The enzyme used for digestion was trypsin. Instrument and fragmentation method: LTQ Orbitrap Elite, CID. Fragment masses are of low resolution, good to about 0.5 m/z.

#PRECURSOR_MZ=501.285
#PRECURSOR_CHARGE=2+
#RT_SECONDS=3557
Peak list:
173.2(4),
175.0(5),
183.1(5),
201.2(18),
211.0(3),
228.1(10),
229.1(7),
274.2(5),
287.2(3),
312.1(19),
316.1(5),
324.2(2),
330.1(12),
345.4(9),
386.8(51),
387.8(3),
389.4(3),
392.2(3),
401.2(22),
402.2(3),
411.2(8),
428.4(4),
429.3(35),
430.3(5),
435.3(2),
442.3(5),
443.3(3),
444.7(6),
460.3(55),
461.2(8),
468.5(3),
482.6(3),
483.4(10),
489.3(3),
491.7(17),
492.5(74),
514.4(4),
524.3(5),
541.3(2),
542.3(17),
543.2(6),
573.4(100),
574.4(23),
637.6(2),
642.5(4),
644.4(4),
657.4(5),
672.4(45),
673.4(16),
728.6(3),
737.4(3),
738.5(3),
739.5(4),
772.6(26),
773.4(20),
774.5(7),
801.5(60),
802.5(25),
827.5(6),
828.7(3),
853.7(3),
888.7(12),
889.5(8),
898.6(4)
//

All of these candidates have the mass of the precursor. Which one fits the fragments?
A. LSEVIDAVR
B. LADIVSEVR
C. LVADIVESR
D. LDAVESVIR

Result: A, LSEVIDAVR. Tally of matched b and y ions: 18 for A, 6 for B, 4 for C and 7 for D.

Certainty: 99%
Peaks accounted for: 173.2: a2, 183.1: b2-H2O, 201.2: b2, 274.2: y2, 287.2: y5²⁺, 312.1: b3-H2O, 330.1: b3, 345.4: y3, 401.2: y7²⁺ or a4, 411.2: b4-H2O, 429.3: b4, 430.3: b4 M+1, 442.3: y4-H2O, 460.3: y4, 461.2: y4 M+1, 492.5: precursor-H2O²⁺, 514.4: a5, 524.3: b5-H2O, 542.3: b5, 543.2: b5 M+1, 573.4: y5, 574.4: y5 M+1, 657.4: b6, 672.4: y6, 673.4: y6 M+1, 801.5: y7, 802.5: y7 M+1, 827.5: b8, 888.7: y8, 889.5: y8 M+1